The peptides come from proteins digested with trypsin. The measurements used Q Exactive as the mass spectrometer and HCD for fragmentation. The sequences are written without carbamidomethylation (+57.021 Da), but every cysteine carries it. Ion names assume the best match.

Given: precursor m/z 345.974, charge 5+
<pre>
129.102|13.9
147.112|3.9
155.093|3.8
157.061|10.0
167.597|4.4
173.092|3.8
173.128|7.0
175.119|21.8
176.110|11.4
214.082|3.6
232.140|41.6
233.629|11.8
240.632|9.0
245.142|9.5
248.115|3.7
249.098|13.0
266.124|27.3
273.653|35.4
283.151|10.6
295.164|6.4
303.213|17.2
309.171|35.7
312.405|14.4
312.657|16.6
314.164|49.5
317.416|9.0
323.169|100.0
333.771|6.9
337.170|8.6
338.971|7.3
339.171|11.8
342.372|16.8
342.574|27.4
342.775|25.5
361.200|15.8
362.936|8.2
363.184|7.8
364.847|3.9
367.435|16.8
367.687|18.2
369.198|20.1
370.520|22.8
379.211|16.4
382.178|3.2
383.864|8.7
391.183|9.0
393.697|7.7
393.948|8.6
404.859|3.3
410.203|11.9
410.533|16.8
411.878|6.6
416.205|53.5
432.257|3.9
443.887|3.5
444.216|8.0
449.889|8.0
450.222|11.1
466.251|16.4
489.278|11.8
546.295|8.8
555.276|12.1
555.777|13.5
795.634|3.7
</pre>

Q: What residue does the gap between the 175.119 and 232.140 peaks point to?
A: The difference is 57.021, which corresponds to glycine (G), residue mass 57.021.

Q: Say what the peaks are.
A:
m/z 175.119: y1 +R
m/z 232.140: y2 +G
m/z 369.198: y3 +H
m/z 466.251: y4 +P
m/z 233.629: y4²⁺
m/z 555.276: y9²⁺
m/z 370.520: y9³⁺
m/z 416.205: y10³⁺ +H
m/z 449.889: y11³⁺ +T
m/z 266.124: b2 +HQ
m/z 379.211: b3 +I
m/z 240.632: b4²⁺ +T
m/z 248.115: b2-H2O
m/z 249.098: b2-NH3
m/z 361.200: b3-H2O
m/z 342.372: prec-H2O⁵⁺
m/z 342.574: prec-NH3⁵⁺
m/z 342.775: prec-NH3⁵⁺+i
m/z 450.222: y11³⁺+i
m/z 555.777: y9²⁺+i

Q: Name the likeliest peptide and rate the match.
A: HQITHTREEQPHGR
Confidence: 90%
Alternatives: none